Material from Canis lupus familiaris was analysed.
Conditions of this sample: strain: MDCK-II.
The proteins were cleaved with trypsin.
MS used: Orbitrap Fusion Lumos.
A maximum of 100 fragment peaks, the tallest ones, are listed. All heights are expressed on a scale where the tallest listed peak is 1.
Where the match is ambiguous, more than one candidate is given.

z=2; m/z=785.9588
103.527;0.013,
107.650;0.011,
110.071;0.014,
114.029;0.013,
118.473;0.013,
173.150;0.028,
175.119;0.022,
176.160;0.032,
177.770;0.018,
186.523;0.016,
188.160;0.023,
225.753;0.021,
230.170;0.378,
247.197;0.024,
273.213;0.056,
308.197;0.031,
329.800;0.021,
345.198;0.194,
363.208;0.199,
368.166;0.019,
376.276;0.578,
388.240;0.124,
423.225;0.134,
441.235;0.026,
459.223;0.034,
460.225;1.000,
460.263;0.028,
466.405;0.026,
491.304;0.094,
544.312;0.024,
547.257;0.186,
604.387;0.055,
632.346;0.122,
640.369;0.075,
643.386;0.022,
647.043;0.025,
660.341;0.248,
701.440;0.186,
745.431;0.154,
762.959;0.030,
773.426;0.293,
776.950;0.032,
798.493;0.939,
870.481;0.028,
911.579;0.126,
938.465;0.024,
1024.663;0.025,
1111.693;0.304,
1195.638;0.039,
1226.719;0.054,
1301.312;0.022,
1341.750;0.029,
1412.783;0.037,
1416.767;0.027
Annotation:
376.276  y1 +K(tmt)
491.304  y2 +D
604.387  y3 +L
701.440  y4 +P
798.493  y5 +P
911.579  y6 +L
1024.663  y7 +I
1111.693  y8 +S
1226.719  y9 +N(deam)
345.198  b1 +(tmt)-D
460.225  b2 +N(deam)
547.257  b3 +S
660.341  b4 +I
773.426  b5 +L
870.481  b6 +P
1195.638  b9 +PLD
632.346  a4
745.431  a5
776.950  parent-H2O++
308.197  LPP internal
423.225  PPLD internal
230.170  cleaved tag
Best match: (tmt)-DN(deam)SILPPLDK(tmt) (prob. 0.99)
Mods: a TMT 6/10/11-plex tag on the N-terminus, deamidation on N2 and a TMT 6/10/11-plex tag on K10
Monoisotopic mass: 1569.9020 Da
Mass error: +0.7 ppm
Intensity explained: 83%
Bonds covered: 9 of 9
Source protein: Tight junction protein 1 (TJP1, O97758)
Residues the ladder does not order: none